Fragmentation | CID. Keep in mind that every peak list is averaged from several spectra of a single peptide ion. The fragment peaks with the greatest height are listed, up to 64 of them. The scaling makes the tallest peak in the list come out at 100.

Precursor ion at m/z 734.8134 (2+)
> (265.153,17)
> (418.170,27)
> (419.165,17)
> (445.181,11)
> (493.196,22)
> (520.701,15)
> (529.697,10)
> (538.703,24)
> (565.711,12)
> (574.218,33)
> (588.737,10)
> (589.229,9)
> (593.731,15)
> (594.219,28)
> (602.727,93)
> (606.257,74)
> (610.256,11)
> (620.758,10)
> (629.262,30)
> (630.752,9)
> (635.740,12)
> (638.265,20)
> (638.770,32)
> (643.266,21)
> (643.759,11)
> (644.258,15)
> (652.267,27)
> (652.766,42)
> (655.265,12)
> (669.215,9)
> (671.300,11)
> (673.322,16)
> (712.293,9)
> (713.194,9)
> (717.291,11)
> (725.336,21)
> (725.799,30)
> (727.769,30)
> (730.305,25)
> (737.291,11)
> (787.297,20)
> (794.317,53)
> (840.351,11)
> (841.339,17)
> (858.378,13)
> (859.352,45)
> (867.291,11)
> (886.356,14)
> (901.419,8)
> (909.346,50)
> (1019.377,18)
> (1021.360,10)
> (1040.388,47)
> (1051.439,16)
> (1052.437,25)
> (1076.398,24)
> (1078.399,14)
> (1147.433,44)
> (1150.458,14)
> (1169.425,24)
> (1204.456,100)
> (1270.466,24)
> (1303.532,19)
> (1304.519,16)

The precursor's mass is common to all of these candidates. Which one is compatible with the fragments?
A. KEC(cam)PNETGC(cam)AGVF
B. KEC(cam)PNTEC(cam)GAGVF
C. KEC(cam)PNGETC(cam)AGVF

Candidate B.

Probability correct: 0.99
Peak assignments:
265.153: y_2
418.170: b_3
529.697: b_9-H2O^2
538.703: b_9^2
565.711: b_10-NH3^2
574.218: b_10^2
593.731: b_11-H2O^2
594.219: b_11-NH3^2
602.727: b_11^2
610.256: y_6
629.262: b_5
643.266: b_12-H2O^2
643.759: b_12-NH3^2
644.258: b_12-NH3^2 isotope
652.267: b_12^2
652.766: b_12^2 isotope
712.293: b_6-H2O
725.799: prec-H2O^2
730.305: b_6
840.351: y_8
841.339: b_7-H2O
859.352: b_7
1019.377: b_8
1051.439: y_10
1076.398: b_9
1147.433: b_10
1204.456: b_11
1303.532: b_12
1304.519: b_12 isotope